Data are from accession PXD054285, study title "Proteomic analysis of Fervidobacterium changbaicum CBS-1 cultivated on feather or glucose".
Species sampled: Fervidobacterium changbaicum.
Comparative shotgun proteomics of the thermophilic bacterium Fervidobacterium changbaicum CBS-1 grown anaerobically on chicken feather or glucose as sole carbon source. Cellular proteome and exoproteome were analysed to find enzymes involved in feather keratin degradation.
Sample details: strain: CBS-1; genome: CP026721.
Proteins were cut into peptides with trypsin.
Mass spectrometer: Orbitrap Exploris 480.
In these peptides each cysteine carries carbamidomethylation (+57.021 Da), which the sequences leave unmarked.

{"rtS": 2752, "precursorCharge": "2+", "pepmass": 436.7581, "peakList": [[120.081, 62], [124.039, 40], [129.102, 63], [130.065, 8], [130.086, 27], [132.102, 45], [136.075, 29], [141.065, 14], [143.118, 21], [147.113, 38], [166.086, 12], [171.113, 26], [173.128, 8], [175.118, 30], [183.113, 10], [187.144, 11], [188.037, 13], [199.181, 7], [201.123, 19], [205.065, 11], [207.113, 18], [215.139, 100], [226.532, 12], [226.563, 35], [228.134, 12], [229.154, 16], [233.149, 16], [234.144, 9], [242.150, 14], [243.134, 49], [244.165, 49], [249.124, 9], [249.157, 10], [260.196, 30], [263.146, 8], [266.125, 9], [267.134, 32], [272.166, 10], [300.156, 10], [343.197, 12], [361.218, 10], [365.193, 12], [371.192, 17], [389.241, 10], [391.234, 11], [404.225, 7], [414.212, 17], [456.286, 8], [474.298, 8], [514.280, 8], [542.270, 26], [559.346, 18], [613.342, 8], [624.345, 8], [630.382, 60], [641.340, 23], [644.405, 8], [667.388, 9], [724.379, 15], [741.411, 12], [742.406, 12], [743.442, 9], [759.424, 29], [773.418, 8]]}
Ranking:
#1 LEAGIELK [0.99]
Mass error: +0.2 ppm
Explained intensity: 38%
Cleavages seen: 7 of 7
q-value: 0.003
Source protein: Type II/III secretion system secretin-like domain-containing protein (CBS1_05885, A0ABX5QSD1)
Position in protein: 1459-1466
Protein's organism: Fervidobacterium changbaicum
Observed mass: 871.502 Da
Termini: one end was not made by the enzyme
Ion assignments:
a2+ 215.139
y1-H2O+ 129.102
y6+ 630.382
b2+ 243.134
y1+ 147.113
y2+ 260.196
y7+ 759.424
y1-NH3+ 130.086
y5+ 559.346
b4+ 371.192
internal AGI 242.150
a4+ 343.197
y7-H2O+ 741.411
internal GIE 300.156
y3+ 389.241